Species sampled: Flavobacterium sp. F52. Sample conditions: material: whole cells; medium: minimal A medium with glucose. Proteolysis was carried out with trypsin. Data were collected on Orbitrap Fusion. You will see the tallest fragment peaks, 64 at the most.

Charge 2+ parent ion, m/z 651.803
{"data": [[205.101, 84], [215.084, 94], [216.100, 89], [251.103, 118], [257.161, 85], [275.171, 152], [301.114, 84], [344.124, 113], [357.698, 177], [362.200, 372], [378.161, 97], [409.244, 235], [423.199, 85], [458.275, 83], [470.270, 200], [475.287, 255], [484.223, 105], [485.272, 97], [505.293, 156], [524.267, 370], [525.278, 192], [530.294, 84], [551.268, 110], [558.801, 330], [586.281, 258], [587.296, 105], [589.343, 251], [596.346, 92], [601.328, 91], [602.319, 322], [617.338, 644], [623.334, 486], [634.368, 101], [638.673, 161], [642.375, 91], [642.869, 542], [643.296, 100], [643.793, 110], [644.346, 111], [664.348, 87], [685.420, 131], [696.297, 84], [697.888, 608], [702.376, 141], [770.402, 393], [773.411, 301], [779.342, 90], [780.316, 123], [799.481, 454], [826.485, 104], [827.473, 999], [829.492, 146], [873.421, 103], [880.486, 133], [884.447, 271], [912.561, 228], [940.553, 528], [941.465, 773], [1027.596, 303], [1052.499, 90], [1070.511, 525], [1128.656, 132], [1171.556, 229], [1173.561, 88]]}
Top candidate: MTEGNFVDYVK (high, 99%)
Intensity explained: 29% | Bonds covered: 8 of 10 | Measured neutral mass: 1301.591 Da | Stretches of unproven order: Y9-K11
Peak assignments: 409.244: y(3), 524.267: y(4), 623.334: y(5), 770.402: y(6), 884.447: y(7), 941.465: y(8), 1070.511: y(9), 1171.556: y(10), 586.281: y(10)++, 779.342: b(7), 1052.499: y(9)-H2O, 215.084: b(2)-H2O, 344.124: b(3)-H2O, 205.101: a(2), 301.114: int EGN, 378.161: int VDY